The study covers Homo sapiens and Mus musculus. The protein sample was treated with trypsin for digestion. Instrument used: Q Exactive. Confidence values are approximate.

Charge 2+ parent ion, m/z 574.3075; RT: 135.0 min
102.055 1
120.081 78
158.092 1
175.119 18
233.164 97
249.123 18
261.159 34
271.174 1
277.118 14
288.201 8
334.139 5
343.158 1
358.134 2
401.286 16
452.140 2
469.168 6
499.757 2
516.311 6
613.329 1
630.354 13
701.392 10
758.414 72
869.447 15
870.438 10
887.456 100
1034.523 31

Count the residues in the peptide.
Residue count: 10.

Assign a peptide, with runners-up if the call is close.
IFEGANDILR - confident

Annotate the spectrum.
887.456 y8+, 233.164 a2+, 120.081 Imm-F, 758.414 y7+, 261.159 b2+, 1034.523 y9+, 175.119 y1+, 249.123 int FE-CO, 401.286 y3+, 869.447 y8-H2O+, 277.118 int FE, 630.354 y5+, 701.392 y6+, 288.201 y2+, 516.311 y4+, 334.139 int FEG, 358.134 int GAND, 613.329 y5-NH3+, 102.055 Imm-E, 271.174 y2-NH3+, 158.092 y1-NH3+, 343.158 int NDI

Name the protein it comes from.
Very long-chain specific acyl-CoA dehydrogenase, mitochondrial (Acadvl, P50544, Mus musculus), residues 461 to 470.

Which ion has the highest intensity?
At m/z 887.456 the ion is y8+, which denotes the last 8 residues (EGANDILR), charge 1+.